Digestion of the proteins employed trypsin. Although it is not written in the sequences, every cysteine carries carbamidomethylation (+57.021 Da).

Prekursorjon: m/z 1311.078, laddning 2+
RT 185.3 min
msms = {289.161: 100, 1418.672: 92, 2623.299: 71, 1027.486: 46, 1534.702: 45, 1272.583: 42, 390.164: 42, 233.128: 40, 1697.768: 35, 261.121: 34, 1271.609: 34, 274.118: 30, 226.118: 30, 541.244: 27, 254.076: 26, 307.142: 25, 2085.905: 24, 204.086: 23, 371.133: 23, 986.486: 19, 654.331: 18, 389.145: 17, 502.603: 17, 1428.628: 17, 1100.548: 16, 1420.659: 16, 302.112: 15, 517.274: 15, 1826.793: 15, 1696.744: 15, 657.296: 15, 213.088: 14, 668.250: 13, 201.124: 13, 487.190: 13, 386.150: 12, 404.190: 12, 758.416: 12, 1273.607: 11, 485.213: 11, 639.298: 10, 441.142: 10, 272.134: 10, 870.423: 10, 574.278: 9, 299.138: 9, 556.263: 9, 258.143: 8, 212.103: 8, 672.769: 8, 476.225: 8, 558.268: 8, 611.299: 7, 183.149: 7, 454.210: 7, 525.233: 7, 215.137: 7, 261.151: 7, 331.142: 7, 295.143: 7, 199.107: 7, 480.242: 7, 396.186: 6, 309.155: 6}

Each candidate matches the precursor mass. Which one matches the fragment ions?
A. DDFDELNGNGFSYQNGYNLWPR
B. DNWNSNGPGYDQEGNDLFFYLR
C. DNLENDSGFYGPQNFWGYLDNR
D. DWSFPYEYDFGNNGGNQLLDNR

DWSFPYEYDFGNNGGNQLLDNR, listed as D.

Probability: 90%
Labelled peaks:
y_2	289.16
y_13	1418.67
internal PYE	390.16
y_12	1271.61
a_2	274.12
y_18	2085.91
b_3-H2O	371.13
y_9	986.49
b_3	389.15
y_10	1100.55
b_2	302.11
y_4	517.27
y_15	1696.74
internal PYEYD	668.25
y_3	404.19
y_6	758.42
y_2-NH3	272.13